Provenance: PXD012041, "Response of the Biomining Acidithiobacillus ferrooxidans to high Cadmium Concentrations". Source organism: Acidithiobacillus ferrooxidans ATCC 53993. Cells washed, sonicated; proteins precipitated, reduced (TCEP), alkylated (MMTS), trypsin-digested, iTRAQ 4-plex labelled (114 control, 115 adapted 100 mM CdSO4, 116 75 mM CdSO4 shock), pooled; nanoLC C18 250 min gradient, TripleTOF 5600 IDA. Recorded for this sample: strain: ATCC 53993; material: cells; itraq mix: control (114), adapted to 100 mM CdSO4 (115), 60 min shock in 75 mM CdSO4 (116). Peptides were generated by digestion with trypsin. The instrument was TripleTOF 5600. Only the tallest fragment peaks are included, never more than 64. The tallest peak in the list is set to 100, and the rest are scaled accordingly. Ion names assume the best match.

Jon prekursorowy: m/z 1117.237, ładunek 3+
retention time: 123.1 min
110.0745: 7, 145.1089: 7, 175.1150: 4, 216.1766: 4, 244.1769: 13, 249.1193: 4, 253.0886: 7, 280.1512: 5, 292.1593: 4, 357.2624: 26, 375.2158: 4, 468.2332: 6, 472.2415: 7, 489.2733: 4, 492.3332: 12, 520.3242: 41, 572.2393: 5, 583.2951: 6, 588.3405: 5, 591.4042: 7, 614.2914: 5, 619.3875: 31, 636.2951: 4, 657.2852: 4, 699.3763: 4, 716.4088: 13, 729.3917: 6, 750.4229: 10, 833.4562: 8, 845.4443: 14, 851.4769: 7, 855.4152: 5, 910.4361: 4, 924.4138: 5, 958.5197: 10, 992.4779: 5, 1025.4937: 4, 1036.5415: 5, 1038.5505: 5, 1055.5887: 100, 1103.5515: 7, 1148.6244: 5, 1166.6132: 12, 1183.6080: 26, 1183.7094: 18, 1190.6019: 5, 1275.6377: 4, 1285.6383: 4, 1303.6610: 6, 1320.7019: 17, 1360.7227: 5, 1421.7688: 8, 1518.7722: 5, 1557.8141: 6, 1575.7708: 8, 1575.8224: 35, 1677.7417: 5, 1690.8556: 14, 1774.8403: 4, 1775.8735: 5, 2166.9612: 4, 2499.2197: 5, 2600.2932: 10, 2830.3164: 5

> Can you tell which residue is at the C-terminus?
Arginine, written R.

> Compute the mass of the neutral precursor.
Mass (neutral) 3348.689 Da, computed as (m/z − 1.00728) × 3.

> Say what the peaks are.
y4 = 489.27, y5 +V = 588.34, y6 +Q = 716.41, y7 +E = 845.44, y8 +I = 958.52, y9 +P = 1055.59, y11 +HQ = 1320.70, y12 +T = 1421.77, y13 +P = 1518.77, y14 +G = 1575.82, y15 +D = 1690.86, y16^2 +E = 910.44, y23 = 2499.22, y24 +T = 2600.29, b1 +(+144.10)-V = 244.18, b2 +I = 357.26, b3 +Y = 520.32, b4 +V = 619.39, b5 +M = 750.42, b6 +T = 851.48, b8 +HD = 1103.55, b9 +S = 1190.60, b10 +I = 1303.66, b11 +G = 1360.72, y6-17 = 699.38, y9-17 = 1038.55, y10-17 = 1166.61, y14-18 = 1557.81, b6-18 = 833.46, a3 = 492.33, tag ion = 145.11

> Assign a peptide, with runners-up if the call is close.
(+144.10)-VIYVMTHDSIGLGEDGPTHQPIEQVNSLR
Estimated probability: 99%

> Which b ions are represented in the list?
b1, b2, b3, b4, b5, b6, b8, b9, b10 and b11.

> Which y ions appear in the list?
y4, y5, y6, y7, y8, y9, y11, y12, y13, y14, y15, y16, y23 and y24.

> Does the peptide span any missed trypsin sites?
There are none.

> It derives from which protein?
Transketolase (tkt-2, B7JBD0), residues 455 to 483.